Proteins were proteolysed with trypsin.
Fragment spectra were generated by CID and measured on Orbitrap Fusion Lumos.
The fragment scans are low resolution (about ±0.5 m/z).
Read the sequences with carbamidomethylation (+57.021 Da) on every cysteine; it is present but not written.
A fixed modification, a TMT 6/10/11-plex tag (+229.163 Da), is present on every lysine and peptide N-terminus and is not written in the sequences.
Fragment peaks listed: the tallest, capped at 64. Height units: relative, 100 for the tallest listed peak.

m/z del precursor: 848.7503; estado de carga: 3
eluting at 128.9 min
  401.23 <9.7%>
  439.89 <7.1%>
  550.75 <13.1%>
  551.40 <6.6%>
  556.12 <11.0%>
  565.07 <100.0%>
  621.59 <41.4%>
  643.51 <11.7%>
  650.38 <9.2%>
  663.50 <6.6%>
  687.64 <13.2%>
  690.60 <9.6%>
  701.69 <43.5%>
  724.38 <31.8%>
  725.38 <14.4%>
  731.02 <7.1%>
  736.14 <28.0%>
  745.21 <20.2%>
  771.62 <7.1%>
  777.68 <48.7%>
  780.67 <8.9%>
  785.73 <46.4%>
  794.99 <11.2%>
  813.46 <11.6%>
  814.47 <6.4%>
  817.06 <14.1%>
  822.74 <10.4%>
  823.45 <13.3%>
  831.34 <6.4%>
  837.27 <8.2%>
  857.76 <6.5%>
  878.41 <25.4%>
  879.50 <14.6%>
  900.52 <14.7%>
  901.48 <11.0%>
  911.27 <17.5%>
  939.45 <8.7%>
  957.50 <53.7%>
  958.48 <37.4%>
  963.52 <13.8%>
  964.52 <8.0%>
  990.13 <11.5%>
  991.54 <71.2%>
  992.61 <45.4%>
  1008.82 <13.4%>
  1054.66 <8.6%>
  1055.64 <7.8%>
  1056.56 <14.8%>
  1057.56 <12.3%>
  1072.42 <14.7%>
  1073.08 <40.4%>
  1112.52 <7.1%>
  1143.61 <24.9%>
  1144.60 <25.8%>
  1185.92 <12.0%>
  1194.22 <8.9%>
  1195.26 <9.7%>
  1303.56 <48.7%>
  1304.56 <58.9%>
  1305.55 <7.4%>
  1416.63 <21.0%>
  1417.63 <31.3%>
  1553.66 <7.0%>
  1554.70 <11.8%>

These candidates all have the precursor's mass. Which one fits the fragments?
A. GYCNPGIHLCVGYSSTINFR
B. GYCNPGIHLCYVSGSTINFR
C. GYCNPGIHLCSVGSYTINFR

Option: C; peptide: GYCNPGIHLCSVGSYTINFR. Counting the matched b and y ions gives 16 for A, 16 for B and 22 for C.

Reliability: 99%
What each peak is:
b6++: 439.89
b8++: 565.07
b9++: 621.59
y11-H2O++: 643.51
y5+: 650.38
b10++: 701.69
b4+: 724.38
b4+ M+1: 725.38
b11++: 745.21
y13++: 777.68
y6+: 813.46
y6+ M+1: 814.47
b13++: 822.74
b6+: 878.41
b6+ M+1: 879.50
y7+: 900.52
y16++: 911.27
y8+: 957.50
y8+ M+1: 958.48
a7+: 963.52
b7+: 991.54
b7+ M+1: 992.61
y9+: 1056.56
y9+ M+1: 1057.56
b18++: 1112.52
y10+: 1143.61
b19++: 1185.92
y11+: 1303.56
y12+: 1416.63
y13+: 1553.66